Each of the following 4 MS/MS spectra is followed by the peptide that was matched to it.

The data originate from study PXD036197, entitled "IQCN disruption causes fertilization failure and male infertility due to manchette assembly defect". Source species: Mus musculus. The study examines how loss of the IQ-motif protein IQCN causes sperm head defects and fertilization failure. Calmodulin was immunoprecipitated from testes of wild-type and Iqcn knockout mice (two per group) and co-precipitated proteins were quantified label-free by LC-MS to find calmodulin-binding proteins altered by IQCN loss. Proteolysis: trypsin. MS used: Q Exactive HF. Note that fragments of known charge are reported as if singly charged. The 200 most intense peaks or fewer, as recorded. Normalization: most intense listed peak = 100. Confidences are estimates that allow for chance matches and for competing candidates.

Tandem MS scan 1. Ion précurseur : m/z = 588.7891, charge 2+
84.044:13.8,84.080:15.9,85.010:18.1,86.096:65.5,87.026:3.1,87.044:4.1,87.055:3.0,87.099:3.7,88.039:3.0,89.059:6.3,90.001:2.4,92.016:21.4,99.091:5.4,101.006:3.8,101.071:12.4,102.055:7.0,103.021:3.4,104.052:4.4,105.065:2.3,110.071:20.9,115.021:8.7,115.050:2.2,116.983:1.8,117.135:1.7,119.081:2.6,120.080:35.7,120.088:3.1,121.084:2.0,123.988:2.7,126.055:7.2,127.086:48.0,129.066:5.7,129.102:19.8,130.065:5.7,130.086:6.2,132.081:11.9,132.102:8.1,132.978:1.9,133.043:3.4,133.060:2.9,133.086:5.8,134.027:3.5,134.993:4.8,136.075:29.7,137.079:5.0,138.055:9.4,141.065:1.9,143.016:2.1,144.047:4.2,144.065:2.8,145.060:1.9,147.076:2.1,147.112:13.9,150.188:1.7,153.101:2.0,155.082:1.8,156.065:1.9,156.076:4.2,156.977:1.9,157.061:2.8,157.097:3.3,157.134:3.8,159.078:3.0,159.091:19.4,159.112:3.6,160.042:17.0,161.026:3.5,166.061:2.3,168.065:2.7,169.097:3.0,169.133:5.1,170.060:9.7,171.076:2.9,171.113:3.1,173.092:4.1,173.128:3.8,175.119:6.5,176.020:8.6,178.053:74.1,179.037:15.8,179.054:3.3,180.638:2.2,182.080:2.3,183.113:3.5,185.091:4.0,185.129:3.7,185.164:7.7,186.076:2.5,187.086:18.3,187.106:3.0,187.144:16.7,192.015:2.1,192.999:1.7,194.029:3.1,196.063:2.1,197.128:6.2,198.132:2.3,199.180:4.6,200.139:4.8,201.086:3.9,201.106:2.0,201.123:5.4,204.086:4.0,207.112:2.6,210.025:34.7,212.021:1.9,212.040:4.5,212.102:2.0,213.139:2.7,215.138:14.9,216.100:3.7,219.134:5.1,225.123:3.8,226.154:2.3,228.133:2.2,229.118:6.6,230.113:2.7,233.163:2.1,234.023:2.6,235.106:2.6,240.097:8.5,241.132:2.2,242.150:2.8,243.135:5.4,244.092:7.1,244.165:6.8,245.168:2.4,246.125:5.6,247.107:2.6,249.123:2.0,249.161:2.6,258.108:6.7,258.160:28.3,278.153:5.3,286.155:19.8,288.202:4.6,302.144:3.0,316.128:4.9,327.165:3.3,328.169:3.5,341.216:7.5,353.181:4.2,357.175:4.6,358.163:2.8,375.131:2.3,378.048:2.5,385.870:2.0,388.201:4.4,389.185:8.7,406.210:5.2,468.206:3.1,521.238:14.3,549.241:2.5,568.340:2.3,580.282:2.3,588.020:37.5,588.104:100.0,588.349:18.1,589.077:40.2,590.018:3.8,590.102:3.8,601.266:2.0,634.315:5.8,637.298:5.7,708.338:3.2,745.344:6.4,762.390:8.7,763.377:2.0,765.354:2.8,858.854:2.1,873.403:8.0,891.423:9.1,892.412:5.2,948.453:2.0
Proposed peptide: VWEQIDQMK, 99%
Mods: none
Molecular formula: C52H81N13O16S
Species: Mus musculus
Neutral mass: 1175.564 Da
Matched peaks:
immonium L/I	86.096
a2	258.160
b2	286.155
y1-H2O	129.102
immonium W	159.091
immonium K-NH3	84.080
y4	521.238
y1	147.112
immonium E-H2O	84.044
immonium Q	101.071
y7	891.423
y3-NH3	389.185
y6	762.390
y7-H2O	873.403
immonium E	102.055
y6-NH3	745.344
y1-NH3	130.086
y5	634.315
y2	278.153
y3	406.210
internal QID	357.175
immonium M	104.052
y3-H2O	388.201
immonium D	88.039
precursor-NH3 2+	580.282
internal DQM	375.131

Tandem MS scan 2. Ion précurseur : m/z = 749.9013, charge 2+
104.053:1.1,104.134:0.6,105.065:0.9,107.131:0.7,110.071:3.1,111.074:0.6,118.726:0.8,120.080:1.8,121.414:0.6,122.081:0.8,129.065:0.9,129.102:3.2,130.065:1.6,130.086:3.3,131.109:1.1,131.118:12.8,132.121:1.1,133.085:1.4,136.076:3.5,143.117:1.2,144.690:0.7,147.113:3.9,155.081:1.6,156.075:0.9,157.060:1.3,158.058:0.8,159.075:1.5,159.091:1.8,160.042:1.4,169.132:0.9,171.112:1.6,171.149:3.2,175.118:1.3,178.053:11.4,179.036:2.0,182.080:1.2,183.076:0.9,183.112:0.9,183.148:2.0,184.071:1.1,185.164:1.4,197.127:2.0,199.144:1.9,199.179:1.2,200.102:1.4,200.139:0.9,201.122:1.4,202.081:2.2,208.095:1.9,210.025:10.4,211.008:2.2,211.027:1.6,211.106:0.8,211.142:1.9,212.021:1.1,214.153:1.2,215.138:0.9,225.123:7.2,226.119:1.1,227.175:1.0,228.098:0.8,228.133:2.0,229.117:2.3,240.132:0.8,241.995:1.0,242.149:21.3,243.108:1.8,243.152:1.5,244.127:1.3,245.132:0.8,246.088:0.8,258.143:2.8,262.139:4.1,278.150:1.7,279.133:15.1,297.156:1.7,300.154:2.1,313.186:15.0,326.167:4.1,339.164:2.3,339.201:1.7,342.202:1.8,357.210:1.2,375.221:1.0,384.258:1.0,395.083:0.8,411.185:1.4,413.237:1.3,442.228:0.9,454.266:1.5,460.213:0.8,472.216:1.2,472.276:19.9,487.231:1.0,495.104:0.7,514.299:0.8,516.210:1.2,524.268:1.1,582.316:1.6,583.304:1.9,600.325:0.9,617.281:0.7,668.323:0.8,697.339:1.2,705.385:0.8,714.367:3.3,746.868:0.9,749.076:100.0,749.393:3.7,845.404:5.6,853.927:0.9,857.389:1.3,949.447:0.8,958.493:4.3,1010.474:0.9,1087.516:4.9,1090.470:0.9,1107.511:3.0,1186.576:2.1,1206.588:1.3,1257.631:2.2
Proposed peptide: LQAVELMNQPLDK, 99%
Mods: none
Molecular formula: C65H111N17O21S
Species: Mus musculus
Neutral mass: 1497.788 Da
Matched peaks:
b2	242.149
y4	472.276
b3	313.186
b2-NH3	225.123
y7	845.404
y8	958.493
internal PLD	326.167
y2	262.139
y1	147.113
y6	714.367
y1-NH3	130.086
y1-H2O	129.102
y11	1257.631
internal AVE	300.154
y5-NH3	583.304
internal VEL	342.202
internal QPL	339.201
y5-H2O	582.316
y4-H2O	454.266
b2 isotope	243.152
internal AVEL	413.237
y2-H2O	244.127
y6-NH3	697.339
a2	214.153
y3-H2O	357.210
immonium M	104.053
b5-NH3	524.268
y3	375.221
internal LMNQ	487.231
y5	600.325
b9-NH3	1010.474

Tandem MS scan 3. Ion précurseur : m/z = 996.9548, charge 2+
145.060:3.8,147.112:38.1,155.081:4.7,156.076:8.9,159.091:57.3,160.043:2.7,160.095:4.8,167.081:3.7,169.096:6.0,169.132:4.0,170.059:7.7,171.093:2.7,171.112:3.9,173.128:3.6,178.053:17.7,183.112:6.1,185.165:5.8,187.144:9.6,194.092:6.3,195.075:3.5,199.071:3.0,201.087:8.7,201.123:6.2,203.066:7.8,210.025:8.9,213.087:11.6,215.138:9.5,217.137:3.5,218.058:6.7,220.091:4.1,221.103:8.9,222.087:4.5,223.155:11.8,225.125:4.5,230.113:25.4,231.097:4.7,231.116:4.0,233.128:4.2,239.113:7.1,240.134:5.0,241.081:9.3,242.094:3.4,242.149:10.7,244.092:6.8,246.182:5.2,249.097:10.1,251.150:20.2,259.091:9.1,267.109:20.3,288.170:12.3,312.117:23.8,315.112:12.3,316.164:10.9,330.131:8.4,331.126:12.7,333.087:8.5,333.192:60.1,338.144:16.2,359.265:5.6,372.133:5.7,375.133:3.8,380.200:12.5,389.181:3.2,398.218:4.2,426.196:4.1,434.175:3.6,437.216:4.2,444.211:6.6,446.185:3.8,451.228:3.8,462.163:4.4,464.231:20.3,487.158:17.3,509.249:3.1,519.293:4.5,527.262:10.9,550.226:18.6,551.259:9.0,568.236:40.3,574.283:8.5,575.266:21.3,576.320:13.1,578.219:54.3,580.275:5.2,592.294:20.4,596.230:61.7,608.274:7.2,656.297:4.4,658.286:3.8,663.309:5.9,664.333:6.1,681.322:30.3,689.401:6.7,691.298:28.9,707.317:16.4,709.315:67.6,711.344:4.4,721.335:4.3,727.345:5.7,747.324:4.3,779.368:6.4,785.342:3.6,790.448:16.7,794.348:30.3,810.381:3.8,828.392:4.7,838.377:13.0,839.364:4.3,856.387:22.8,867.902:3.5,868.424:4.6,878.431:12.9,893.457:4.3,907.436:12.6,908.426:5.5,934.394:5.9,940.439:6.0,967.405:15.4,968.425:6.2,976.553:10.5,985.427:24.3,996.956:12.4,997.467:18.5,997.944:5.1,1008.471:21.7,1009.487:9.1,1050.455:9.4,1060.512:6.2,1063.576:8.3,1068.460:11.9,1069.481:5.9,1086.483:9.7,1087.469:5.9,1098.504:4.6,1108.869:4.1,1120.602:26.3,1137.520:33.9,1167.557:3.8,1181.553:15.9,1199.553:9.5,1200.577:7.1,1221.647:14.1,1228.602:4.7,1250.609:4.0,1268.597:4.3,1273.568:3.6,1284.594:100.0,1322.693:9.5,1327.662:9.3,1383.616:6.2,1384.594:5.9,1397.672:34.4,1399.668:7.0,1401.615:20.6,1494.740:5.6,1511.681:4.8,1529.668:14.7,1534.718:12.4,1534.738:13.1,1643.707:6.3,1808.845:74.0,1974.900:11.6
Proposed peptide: EEAEHLFETLSDQMWK, 99%
Mods: none
Molecular formula: C88H129N21O30S
Species: Mus musculus
Neutral mass: 1991.895 Da
Matched peaks:
y10	1284.594
b6	709.315
b5	596.230
y2	333.192
immonium W	159.091
b5-H2O	578.219
a5	568.236
y1	147.112
y11	1397.672
y9	1137.520
y6	794.348
a6	681.322
b6-H2O	691.298
b8	985.427
b3-H2O	312.117
b7	856.387
y8	1008.471
y4-NH3	575.266
b12	1401.615
y4	592.294
y3	464.231
internal EH	267.109
internal HL	251.150
y5	707.317
internal AEH	338.144
b10-H2O	1181.553
b8-H2O	967.405
b13	1529.668
y12	1534.738
b7-H2O	838.377
internal SDQ	331.126
y7	907.436
precursor 2+	996.956
b9-H2O	1068.460
internal HL-CO	223.155
y2-NH3	316.164
internal EHLF	527.262
internal EH-H2O	249.097
b9	1086.483
internal TL-CO	187.144
internal TL	215.138
b10	1199.553
b2-H2O	241.081
b2	259.091
internal EA	201.087
y4-H2O	574.283
b3	330.131
internal SD	203.066
internal EH-CO	239.113
internal DQ	244.092
internal LSDQ	444.211
b14-NH3	1643.707
internal LS	201.123
b12-H2O	1383.616
internal LS-H2O	183.112
b13-H2O	1511.681
immonium W isotope	160.095
a7	828.392
a2	231.097
internal SDQM	462.163
b11-H2O	1268.597
internal HLF	398.218
internal AEHL	451.228
internal QMW	446.185
internal DQM	375.133
internal LS-CO	173.128
y14 2+	867.902

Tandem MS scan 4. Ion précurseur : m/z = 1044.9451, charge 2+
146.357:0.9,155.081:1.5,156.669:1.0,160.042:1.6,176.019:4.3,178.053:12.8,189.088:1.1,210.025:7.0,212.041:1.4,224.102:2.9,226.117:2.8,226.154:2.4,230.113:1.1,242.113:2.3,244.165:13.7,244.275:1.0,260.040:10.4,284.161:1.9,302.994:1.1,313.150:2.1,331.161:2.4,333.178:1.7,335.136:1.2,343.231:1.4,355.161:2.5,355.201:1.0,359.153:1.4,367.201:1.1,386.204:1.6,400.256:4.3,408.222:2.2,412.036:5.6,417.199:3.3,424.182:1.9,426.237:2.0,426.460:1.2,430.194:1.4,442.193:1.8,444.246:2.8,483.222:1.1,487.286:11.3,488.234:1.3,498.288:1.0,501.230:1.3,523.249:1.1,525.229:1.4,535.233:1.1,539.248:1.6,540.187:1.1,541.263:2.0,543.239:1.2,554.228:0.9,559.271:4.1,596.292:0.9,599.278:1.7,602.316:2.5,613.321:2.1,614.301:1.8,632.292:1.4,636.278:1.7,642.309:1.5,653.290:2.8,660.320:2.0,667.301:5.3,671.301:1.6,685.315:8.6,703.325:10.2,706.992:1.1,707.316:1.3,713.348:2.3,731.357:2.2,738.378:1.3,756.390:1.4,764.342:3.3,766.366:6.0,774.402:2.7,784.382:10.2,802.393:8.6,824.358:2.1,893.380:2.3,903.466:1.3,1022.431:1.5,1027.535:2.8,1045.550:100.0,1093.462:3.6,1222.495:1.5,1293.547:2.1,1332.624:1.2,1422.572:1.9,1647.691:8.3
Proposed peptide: GPSEAPQEAEAEEGATSDGEK, 98%
Mods: none
Molecular formula: C83H129N23O40
Species: Mus musculus
Neutral mass: 2087.876 Da
Matched peaks:
y16	1647.691
b7	667.301
y11	1093.462
y8	764.342
b3-H2O	224.102
b3	242.113
y9	893.380
y16 2+	824.358
y13	1293.547
y14	1422.572
b5-H2O	424.182
b5	442.193
y3	333.178
y6	636.278
b6	539.248
y12	1222.495
y10	1022.431
b2	155.081
y4-H2O	430.194
y7	707.316
y5	535.233